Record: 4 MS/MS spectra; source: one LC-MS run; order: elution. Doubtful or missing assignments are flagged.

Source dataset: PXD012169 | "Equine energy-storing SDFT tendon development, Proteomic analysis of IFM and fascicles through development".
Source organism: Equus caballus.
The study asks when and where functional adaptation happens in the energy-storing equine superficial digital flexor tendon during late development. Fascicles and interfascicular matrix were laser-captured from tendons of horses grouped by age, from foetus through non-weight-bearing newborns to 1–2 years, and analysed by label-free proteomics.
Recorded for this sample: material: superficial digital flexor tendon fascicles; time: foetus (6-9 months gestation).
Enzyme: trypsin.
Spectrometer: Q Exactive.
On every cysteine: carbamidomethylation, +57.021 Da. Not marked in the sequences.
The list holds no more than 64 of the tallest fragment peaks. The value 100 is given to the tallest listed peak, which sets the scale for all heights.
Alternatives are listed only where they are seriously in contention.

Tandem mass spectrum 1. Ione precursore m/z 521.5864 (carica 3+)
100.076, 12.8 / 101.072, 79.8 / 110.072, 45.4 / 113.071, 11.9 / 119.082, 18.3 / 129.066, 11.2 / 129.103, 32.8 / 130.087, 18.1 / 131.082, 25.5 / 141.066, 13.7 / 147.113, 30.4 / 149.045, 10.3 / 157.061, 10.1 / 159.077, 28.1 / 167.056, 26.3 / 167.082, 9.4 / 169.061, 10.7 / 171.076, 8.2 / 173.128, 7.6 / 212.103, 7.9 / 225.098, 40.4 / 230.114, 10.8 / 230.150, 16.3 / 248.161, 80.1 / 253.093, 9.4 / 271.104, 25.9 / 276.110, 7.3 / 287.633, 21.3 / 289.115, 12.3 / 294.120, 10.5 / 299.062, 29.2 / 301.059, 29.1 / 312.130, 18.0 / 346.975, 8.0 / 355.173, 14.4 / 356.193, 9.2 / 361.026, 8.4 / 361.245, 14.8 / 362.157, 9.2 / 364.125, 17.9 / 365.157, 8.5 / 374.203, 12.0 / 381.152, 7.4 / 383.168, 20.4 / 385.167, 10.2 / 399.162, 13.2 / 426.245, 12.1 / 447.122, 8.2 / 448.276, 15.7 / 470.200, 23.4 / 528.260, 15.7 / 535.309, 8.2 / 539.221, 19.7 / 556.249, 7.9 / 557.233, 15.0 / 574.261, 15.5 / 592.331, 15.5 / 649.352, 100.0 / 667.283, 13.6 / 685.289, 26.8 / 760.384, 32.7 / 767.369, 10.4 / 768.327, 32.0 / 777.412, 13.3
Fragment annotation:
101.07  Imm-Q
110.07  Imm-H
129.10  y1-H2O
130.09  y1-NH3
131.08  a2
141.07  b2-H2O
147.11  y1
159.08  b2
212.10  int(QT-H2O)
225.10  int(SH)
230.11  int(QT)
230.15  y2-H2O
248.16  y2
289.12  int(GGSS)
294.12  int(SSH-H2O)
312.13  int(SSH)
355.17  a4
361.25  y3
365.16  b4-H2O
383.17  b4
399.16  int(SSHS)
448.28  y4
470.20  b5
535.31  y5
539.22  b6-H2O
557.23  b6
592.33  y6
649.35  y7
667.28  b7-H2O
685.29  b7
760.38  y8-NH3
768.33  b8-H2O
777.41  y8
Candidate sequences:
1. ASSHSSQTQGGSSITK (0.99)

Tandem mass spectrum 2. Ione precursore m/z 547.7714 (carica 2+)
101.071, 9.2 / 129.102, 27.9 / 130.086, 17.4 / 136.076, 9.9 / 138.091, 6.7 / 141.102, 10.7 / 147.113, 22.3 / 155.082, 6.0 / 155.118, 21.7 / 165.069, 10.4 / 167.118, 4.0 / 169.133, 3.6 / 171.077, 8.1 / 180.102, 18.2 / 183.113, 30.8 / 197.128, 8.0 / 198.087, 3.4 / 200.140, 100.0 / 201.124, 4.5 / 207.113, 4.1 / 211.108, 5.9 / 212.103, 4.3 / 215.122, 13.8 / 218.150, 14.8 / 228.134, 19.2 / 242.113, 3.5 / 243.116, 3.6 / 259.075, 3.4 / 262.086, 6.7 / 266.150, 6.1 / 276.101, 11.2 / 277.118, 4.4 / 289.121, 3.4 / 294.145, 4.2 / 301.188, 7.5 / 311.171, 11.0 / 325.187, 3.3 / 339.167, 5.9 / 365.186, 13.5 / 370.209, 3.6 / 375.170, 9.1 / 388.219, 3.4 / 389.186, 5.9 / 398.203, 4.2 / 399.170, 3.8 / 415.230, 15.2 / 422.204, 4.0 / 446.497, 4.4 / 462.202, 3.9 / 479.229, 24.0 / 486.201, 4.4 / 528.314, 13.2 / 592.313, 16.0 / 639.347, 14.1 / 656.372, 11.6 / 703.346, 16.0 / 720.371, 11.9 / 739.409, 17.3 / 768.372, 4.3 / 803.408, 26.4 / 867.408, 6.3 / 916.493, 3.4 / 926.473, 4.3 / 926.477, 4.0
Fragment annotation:
101.07  Imm-Q
129.10  y1-H2O
130.09  y1-NH3
147.11  y1
200.14  a2
201.12  y2-NH3
211.11  b2-NH3
218.15  y2
228.13  b2
262.09  int(NM[+15.9949])
276.10  int(M[+15.9949]Q)
301.19  y3-CH4SO
311.17  b3-CH4SO
365.19  y3
375.17  b3
389.19  int(LM[+15.9949]Q)
415.23  y4-CH4SO
462.20  y4-NH3
479.23  y4
486.20  b4-NH3
528.31  y5-CH4SO
592.31  y5
656.37  y6-CH4SO
703.35  y6-NH3
720.37  y6
803.41  y7-CH4SO
867.41  y7
916.49  y8-CH4SO
Candidate sequences:
1. NLM[+15.9949]QLNM[+15.9949]AK (0.99)

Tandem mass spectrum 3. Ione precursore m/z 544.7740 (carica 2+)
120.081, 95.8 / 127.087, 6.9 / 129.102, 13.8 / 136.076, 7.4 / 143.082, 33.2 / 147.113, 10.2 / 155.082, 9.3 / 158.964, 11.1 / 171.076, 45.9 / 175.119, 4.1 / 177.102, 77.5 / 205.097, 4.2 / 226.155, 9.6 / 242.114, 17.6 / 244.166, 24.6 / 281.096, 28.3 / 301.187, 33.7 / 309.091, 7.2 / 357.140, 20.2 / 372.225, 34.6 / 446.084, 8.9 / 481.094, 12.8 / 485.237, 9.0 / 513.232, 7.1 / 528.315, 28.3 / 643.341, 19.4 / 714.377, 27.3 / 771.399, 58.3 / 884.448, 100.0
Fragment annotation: -
Candidate sequences: unidentified

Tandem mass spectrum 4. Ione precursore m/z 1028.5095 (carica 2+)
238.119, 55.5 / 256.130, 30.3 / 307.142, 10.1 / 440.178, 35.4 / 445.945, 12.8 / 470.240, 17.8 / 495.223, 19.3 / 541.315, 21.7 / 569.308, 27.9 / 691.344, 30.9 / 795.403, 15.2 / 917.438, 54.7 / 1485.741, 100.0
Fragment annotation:
238.12  int(SPA-H2O)
256.13  int(SPA)
307.14  y2
440.18  b5-H2O
470.24  int(PPFQ)
495.22  y4
569.31  int(PPFQV)
691.34  y6
917.44  y8
1485.74  y13
Candidate sequences:
1. DSPASIPPFQVPEPVTSCK (0.90)